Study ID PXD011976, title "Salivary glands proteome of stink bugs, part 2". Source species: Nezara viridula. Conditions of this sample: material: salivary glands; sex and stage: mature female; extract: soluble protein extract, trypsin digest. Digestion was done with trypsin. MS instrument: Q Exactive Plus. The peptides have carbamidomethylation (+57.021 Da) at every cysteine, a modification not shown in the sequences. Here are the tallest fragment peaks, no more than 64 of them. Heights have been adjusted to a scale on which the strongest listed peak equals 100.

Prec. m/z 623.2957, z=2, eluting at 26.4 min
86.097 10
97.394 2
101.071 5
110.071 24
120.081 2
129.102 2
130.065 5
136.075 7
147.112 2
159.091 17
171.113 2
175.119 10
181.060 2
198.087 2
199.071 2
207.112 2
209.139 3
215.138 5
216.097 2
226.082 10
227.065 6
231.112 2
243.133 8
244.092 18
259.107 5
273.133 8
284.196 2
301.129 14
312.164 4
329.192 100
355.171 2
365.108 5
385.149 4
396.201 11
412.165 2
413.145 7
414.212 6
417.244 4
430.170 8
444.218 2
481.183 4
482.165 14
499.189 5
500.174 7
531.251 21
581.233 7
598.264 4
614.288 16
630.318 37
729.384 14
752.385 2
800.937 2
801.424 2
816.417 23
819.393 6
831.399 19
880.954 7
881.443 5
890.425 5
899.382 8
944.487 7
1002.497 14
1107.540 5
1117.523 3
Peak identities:
ion	m/z
y(3)	329.192
y(6)	630.318
y(8)	816.417
y(5)	531.251
b(2)	244.092
imm W	159.091
p-H2O²⁺	614.288
y(7)	729.384
y(9)	1002.497
y(1)	175.119
b(2)-H2O	226.082
b(3)	430.170
b(8)-H2O	899.382
b(4)-NH3	500.174
b(3)-NH3	413.145
b(2)-NH3	227.065
b(4)-H2O	499.189
a(1)	101.071
b(5)-H2O	598.264
y(3)-NH3	312.164
y(10)	1117.523
y(4)	444.218
a(2)	216.097
Sequences that fit:
1. QDWSVVSDPGR [99%]
PTMs: none; Formula: C53H80N16O19; Theoretical neutral mass: 1244.5786 Da; Backbone bonds with an ion: 9 of 10; Source protein: NADH dehydrogenase [ubiquinone] 1 alpha subcomplex subunit 11 (NEZAVI_LOCUS12036, A0A9P0HIY3); Protein positions: 162-172; Species: Nezara viridula; Observed mass: 1244.577 Da